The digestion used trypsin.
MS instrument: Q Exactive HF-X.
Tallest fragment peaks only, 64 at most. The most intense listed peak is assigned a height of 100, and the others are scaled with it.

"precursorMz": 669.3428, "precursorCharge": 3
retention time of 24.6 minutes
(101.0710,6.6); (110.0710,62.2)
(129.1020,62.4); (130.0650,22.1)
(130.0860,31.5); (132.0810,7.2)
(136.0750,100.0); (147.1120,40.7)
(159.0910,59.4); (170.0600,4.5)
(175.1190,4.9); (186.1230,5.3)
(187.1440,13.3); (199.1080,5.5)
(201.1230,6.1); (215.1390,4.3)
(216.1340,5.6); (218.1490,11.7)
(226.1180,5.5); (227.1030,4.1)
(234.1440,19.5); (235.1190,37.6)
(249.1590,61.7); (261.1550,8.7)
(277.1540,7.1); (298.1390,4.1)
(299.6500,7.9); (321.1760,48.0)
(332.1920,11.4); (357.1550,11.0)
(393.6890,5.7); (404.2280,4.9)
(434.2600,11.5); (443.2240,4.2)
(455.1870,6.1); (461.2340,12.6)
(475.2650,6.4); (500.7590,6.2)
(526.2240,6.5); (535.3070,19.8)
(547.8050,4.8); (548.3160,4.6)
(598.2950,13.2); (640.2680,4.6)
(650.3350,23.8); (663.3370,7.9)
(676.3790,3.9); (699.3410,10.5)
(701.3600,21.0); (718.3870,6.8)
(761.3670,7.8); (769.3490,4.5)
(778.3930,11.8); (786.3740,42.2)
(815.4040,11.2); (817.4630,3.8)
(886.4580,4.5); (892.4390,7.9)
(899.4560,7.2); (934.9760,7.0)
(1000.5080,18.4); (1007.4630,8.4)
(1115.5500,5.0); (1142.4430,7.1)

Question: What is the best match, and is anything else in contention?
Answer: HPTVLQNTDGKNPEAWAK (secure)

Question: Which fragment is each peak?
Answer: 101.0710 -> imm. Q; 110.0710 -> imm. H; 129.1020 -> y1-H2O; 130.0860 -> y1-NH3; 147.1120 -> y1; 159.0910 -> imm. W; 201.1230 -> y2-NH3; 218.1490 -> y2; 235.1190 -> b2; 298.1390 -> int PEA; 404.2280 -> y3; 475.2650 -> y4; 500.7590 -> y9++; 548.3160 -> b5; 663.3370 -> p-H2O+++; 676.3790 -> b6; 701.3600 -> y6; 815.4040 -> y7; 886.4580 -> y16++; 934.9760 -> y17++; 1000.5080 -> y9; 1115.5500 -> y10